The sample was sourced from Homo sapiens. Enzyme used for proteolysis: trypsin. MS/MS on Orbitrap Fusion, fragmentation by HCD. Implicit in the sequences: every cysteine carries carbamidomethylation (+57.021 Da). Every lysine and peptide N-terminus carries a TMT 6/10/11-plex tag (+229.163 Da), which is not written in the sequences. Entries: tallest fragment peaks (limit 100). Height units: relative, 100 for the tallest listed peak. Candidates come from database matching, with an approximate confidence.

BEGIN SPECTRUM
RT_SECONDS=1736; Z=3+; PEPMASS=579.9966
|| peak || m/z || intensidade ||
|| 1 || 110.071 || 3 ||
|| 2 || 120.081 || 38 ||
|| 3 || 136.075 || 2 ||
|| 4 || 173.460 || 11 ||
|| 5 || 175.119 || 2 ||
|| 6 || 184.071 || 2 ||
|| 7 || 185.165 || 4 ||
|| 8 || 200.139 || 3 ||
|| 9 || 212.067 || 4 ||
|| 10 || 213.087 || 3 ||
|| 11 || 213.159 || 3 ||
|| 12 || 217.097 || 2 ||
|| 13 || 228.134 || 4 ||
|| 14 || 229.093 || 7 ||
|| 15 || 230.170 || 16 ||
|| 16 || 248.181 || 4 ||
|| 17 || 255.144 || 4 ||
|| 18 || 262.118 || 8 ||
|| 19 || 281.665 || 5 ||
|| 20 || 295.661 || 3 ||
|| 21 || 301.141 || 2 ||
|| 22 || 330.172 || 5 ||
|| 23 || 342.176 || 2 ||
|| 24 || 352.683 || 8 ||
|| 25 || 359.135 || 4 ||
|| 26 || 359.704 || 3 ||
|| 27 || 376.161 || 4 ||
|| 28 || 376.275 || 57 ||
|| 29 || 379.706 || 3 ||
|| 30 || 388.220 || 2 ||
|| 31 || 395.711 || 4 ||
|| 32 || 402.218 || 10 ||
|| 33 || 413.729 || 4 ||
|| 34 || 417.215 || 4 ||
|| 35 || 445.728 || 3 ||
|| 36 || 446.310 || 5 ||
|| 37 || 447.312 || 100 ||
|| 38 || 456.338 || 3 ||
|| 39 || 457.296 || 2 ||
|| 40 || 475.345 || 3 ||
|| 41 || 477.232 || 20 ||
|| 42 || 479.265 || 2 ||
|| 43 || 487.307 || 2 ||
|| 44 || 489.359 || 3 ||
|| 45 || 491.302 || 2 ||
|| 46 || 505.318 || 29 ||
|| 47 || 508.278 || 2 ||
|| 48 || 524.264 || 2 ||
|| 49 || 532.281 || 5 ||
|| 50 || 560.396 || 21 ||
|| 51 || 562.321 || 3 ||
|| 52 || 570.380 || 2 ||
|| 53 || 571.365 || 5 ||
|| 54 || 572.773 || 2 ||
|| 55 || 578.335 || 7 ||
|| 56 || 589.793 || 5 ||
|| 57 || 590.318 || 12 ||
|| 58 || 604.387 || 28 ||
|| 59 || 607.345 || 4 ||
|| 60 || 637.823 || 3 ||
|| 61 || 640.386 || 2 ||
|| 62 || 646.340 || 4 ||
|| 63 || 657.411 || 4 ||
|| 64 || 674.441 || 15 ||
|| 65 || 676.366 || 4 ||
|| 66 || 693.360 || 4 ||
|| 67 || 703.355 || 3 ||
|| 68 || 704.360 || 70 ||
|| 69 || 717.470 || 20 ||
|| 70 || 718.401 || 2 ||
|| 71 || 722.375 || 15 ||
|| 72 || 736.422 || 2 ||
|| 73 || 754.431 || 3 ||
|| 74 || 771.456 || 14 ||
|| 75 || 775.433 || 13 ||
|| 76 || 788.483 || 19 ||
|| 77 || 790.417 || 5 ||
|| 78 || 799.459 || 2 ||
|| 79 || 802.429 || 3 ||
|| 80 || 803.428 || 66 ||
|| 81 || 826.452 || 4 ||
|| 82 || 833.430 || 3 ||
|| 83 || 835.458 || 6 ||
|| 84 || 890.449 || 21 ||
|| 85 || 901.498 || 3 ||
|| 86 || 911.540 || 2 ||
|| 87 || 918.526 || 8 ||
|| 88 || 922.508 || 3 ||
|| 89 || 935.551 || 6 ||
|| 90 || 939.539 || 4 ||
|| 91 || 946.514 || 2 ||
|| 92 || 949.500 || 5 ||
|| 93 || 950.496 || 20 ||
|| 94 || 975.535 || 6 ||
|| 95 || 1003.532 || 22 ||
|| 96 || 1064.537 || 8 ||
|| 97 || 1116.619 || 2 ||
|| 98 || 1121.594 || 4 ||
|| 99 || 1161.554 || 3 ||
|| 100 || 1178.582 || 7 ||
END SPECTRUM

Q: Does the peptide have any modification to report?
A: No, nothing to report.

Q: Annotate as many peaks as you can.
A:
- 376.28: y1
- 447.31: y2
- 560.40: y3
- 674.44: y4
- 788.48: y5
- 935.55: y6
- 477.23: b2
- 590.32: b3
- 704.36: b4
- 803.43: b5
- 950.50: b6
- 1064.54: b7
- 1178.58: b8
- 657.41: y4-NH3
- 771.46: y5-NH3
- 918.53: y6-NH3
- 1161.55: b8-NH3
- 562.32: a3
- 676.37: a4
- 775.43: a5
- 200.14: int LN-CO
- 228.13: int LN
- 229.09: int NN
- 262.12: int FN
- 342.18: int NNL
- 376.16: int FNN
- 120.08: imm F
- 230.17: cleaved tag

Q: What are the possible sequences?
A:
1. SCLNVFNNLAK (very strong, 99%)

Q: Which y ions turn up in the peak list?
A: y1, y2, y3, y4, y5 and y6.

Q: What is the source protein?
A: Intermembrane lipid transfer protein VPS13C (VPS13C, Q709C8), residues 2394 to 2404.

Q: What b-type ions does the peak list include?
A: b2, b3, b4, b5, b6, b7 and b8.